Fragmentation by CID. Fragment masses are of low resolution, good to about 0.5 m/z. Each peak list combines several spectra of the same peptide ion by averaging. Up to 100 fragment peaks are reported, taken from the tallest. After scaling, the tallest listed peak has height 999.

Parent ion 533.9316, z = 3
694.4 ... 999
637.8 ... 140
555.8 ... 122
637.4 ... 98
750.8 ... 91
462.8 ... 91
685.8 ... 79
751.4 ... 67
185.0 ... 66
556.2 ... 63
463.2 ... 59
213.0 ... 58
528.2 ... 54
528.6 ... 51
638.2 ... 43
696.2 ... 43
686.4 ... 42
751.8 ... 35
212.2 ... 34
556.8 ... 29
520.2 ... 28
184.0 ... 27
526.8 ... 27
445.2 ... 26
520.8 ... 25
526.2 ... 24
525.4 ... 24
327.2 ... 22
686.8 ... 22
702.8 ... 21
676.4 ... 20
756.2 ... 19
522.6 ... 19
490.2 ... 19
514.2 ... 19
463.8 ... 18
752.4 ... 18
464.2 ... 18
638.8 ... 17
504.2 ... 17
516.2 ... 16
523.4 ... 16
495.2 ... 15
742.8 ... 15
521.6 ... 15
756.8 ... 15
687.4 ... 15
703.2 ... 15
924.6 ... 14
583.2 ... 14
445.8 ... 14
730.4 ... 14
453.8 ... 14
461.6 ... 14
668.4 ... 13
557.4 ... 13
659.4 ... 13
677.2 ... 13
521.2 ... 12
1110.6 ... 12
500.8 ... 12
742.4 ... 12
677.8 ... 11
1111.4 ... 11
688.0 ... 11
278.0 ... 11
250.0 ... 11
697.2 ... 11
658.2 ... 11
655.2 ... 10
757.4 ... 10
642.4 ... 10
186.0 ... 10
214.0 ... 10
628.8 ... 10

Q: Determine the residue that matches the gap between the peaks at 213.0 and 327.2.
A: Spacing 114.2 -> asparagine (N), residue mass 114.0.

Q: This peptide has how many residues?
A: Number of residues: 14.

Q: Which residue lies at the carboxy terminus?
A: Lysine, K.

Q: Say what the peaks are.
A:
694.4,y12 2+
555.8,y10 2+
637.4,y11 2+
750.8,y13 2+
462.8,y8 2+
213.0,b2
528.2,precursor-H2O 3+
520.2,y9 2+
327.2,b3
676.4,b6

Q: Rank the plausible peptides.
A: VLNYADGHFYTATK
Assignment confidence: 0.99

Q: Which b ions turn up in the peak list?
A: b2, b3 and b6.

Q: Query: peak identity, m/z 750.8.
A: The peak at m/z 750.8 is y13 2+: the last 13 residues (LNYADGHFYTATK), charge 2+.